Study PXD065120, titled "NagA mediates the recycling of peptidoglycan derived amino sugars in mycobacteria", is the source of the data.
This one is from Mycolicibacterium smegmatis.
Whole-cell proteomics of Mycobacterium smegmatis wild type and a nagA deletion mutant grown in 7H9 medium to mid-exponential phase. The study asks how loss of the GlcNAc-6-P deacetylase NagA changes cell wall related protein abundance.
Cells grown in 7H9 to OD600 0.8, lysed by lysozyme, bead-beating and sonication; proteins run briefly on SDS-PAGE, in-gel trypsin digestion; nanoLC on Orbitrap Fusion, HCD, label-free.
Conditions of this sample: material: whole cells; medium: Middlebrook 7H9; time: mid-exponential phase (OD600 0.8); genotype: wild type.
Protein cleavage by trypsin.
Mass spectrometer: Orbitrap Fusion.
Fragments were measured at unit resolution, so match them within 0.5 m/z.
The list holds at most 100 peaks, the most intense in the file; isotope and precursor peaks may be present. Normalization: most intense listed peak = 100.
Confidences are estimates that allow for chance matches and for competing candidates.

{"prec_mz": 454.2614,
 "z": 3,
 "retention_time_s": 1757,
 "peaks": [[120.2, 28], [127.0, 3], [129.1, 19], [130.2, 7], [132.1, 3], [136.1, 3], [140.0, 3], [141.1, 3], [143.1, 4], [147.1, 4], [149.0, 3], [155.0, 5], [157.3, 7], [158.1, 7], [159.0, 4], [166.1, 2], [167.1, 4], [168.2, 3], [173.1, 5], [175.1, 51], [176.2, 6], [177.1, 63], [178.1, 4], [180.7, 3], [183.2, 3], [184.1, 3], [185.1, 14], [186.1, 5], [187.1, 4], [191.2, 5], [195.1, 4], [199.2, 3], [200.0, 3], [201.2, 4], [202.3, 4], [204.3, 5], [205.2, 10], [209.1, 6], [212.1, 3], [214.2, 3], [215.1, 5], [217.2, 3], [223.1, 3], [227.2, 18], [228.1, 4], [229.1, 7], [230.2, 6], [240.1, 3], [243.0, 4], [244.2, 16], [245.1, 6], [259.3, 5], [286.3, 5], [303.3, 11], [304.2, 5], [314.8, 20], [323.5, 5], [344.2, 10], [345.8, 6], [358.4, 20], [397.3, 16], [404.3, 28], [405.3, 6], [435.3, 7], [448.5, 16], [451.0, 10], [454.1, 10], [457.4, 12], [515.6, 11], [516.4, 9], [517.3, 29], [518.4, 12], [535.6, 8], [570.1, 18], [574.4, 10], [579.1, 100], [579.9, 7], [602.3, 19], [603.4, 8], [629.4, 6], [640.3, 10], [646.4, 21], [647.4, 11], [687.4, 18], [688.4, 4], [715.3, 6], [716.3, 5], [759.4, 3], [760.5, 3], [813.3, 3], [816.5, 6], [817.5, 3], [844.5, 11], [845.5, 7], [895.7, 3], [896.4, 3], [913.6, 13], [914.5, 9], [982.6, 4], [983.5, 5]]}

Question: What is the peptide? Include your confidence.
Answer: GFSRPGIELTKR
Probability: 99%
Other candidates: none in contention

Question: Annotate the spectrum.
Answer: 175.1 = y1; 303.3 = y2; 404.3 = y3; 646.4 = y5; 759.4 = y6; 913.6 = y8; 457.4 = y8²⁺; 535.6 = y9²⁺; 579.1 = y10²⁺; 205.2 = b2; 602.3 = b6; 715.3 = b7; 358.4 = b7²⁺; 844.5 = b8; 158.1 = y1-NH3; 177.1 = a2; 517.3 = y4 or a5; 120.2 = Imm-F; 405.3 = y3+i; 603.4 = b6+i; 647.4 = y5+i; 845.5 = b8+i; 914.5 = y8+i

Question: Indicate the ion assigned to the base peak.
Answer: The signal at m/z 579.1 is annotated y10²⁺: the last 10 residues (SRPGIELTKR), charge 2+.

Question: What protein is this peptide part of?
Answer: Enoyl-CoA hydratase (echA12, I7G1B9), residues 213 to 224 (other genes whose proteins hold it: 1).